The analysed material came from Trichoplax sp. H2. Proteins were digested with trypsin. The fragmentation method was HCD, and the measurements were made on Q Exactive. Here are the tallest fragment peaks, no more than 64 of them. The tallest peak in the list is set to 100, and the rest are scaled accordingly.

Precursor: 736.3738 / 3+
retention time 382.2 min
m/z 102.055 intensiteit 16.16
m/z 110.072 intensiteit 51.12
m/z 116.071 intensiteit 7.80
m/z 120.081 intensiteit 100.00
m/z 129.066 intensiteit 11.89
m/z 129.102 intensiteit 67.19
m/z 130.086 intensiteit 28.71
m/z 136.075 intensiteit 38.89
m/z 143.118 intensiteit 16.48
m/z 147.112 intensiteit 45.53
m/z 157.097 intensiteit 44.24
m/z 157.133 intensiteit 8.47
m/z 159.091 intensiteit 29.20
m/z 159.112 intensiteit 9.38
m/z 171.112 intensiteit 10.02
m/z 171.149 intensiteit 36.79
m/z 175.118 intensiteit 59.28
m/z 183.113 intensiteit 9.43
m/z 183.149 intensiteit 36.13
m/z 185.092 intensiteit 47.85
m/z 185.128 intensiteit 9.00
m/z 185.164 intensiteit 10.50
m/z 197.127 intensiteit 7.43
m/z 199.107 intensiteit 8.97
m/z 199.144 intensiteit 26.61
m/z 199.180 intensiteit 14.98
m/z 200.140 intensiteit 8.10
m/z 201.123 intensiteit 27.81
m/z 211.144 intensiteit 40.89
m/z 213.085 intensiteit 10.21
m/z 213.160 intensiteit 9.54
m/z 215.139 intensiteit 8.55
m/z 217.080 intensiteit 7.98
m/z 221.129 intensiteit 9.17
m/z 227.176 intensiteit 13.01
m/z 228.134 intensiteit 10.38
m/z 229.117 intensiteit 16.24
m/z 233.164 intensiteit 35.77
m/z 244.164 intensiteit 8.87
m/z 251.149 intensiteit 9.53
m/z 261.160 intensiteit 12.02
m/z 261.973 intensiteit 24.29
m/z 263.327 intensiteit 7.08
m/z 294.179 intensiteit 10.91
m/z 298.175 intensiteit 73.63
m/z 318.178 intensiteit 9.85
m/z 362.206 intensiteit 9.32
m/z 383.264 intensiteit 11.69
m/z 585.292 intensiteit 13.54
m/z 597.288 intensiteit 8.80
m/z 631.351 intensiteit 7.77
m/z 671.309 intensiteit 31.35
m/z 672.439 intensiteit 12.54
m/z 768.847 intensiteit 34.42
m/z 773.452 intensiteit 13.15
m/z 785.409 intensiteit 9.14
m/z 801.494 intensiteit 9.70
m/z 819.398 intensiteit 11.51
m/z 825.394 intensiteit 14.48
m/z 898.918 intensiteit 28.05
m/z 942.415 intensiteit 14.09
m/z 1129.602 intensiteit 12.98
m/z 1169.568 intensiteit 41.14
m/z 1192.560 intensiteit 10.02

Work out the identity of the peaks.
102.06  Imm-E
110.07  Imm-H
120.08  Imm-F
129.10  y1-H2O
130.09  y1-NH3
147.11  y1
157.10  a2
185.09  b2
294.18  y2
298.18  b3
318.18  int FIG
768.85  y13++
825.39  y14++
898.92  y15++
942.42  y7
1192.56  y9

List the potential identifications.
SPIIFIGTGEHIEDFEQFK
Probability: 0.99

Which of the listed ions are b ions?
b2 and b3.